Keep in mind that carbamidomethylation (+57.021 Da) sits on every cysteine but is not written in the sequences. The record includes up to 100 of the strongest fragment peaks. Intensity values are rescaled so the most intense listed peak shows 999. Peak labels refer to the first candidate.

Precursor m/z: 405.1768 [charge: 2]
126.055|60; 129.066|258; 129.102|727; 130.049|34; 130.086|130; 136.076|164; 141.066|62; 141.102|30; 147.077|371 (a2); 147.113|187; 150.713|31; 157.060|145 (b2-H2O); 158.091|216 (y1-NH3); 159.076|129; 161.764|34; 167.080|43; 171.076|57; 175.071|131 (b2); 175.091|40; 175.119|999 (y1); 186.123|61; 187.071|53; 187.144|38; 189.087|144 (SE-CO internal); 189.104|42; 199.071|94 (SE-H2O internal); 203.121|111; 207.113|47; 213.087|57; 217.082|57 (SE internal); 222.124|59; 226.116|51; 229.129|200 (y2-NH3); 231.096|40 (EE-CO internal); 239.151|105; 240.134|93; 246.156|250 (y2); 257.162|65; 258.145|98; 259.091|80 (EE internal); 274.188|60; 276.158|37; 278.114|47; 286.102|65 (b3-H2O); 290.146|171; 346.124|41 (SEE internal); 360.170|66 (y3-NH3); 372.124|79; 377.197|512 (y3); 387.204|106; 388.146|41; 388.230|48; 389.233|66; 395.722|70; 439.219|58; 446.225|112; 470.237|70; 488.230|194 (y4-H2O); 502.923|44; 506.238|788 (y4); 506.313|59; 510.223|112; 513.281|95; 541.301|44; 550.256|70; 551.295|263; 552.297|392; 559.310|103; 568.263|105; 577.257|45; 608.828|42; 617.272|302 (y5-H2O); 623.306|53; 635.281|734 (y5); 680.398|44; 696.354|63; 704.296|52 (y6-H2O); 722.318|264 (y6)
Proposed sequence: SSEEMAR
Confidence in the match: 99%
Alternative assignments: none close
Elemental formula: C30H52N10O14S
Error: +0.7 ppm
Explained intensity: 52%
From protein: Translation initiation factor eIF2B subunit beta (EIF2B2, P49770)
Position in protein: 30-36
Taxon: Homo sapiens
Residues whose order the peaks leave open: none

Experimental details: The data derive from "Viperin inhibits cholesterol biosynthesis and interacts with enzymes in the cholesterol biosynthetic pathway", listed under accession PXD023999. Sample species: Homo sapiens. Recorded for this sample: strain: HEK293T; material: cells; genotype: 3x-FLAG empty vector; treatment: anti-FLAG pull-down; extract: anti-FLAG immunoprecipitation. Protease for the digest: trypsin. Instrument and fragmentation method: Orbitrap Fusion, HCD.